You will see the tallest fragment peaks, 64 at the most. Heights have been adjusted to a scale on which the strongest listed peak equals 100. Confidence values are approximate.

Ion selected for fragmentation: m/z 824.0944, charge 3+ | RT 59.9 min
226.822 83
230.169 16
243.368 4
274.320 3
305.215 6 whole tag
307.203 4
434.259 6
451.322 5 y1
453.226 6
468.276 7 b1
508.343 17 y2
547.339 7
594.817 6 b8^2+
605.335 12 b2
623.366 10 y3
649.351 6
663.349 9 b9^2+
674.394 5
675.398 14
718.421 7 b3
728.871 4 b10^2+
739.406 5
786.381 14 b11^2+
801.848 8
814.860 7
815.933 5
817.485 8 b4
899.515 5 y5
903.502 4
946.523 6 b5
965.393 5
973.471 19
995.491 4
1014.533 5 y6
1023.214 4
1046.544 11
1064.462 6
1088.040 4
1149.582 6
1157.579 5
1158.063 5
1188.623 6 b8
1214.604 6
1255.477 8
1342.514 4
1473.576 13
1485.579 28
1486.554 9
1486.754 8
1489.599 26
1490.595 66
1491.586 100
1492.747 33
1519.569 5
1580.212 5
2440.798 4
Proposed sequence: (+304.21)-YHIVEGANHMDLYDGK(+304.21)
Estimated confidence: near certain, 99%
Molecular formula: C98[13C]14H170N24[15N]4O32S
Calculated mass: 2469.2608 Da
Error: +0.2 ppm
Neutral mass: 2469.261 Da

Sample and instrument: The protease here was trypsin. Instrument used: Orbitrap Fusion Lumos.